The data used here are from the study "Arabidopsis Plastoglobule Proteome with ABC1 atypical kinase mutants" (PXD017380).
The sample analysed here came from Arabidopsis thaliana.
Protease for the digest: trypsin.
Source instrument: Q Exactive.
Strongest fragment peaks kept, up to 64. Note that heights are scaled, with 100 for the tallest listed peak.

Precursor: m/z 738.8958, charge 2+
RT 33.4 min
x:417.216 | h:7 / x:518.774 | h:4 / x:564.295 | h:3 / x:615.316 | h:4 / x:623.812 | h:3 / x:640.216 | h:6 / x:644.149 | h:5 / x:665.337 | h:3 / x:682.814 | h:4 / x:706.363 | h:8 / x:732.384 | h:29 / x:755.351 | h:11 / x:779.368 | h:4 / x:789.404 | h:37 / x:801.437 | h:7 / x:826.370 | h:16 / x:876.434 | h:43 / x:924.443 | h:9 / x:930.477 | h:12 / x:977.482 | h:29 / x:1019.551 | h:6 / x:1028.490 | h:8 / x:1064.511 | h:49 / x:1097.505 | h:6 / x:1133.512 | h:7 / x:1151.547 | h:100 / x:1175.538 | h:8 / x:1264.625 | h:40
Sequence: LLVSSTIHYSNSR
Conf.: fairly high
PTMs: none; Error: +2.6 ppm; Bond coverage: 4 of 12; Precursor neutral mass: 1475.777 Da; Residues whose order the peaks leave open: L1-V3, I7-R13
Interpreted peaks: y(7)+ at 876.434 | y(8)+ at 977.482 | y(9)+ at 1064.511 | y(10)-H2O+ at 1133.512 | y(10)+ at 1151.547